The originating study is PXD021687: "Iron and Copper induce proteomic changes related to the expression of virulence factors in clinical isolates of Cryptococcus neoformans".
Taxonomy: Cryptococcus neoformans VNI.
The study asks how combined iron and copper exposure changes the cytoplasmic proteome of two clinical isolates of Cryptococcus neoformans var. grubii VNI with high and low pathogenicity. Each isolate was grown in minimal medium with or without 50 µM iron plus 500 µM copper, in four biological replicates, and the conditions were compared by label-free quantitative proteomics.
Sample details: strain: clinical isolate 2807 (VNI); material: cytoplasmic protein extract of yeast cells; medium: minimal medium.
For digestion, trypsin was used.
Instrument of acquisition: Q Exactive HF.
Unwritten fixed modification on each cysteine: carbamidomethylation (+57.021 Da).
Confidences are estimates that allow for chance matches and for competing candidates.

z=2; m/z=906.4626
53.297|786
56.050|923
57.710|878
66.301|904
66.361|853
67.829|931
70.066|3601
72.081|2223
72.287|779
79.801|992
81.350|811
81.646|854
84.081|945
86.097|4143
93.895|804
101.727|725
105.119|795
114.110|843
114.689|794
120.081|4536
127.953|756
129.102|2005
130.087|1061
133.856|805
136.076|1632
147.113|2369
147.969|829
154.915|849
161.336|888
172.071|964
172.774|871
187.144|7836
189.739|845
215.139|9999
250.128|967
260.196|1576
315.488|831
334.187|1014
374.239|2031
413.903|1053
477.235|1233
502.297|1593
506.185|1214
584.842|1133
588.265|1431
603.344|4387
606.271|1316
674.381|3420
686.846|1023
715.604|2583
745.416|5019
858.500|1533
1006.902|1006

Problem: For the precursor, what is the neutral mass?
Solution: Subtract 1.00728 from the m/z and multiply the result by 2: 1810.911 Da.

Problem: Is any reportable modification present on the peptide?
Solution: No.

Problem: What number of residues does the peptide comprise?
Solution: 16 amino acid residues.

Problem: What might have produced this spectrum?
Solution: TLFDENYALAATQNLK, near certain

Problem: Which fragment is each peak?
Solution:
m/z 84.081: immonium K-17
m/z 86.097: immonium L/I
m/z 120.081: immonium F
m/z 129.102: y1-18
m/z 130.087: y1-17
m/z 136.076: immonium Y
m/z 147.113: y1
m/z 187.144: a2
m/z 215.139: b2
m/z 260.196: y2
m/z 374.239: y3
m/z 477.235: b4
m/z 502.297: y4
m/z 506.185: FDEN internal
m/z 588.265: b5-18
m/z 603.344: y5
m/z 606.271: b5
m/z 674.381: y6
m/z 745.416: y7
m/z 858.500: y8

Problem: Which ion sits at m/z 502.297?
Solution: At m/z 502.297: y4, corresponding to the last 4 residues (QNLK), charge 1+.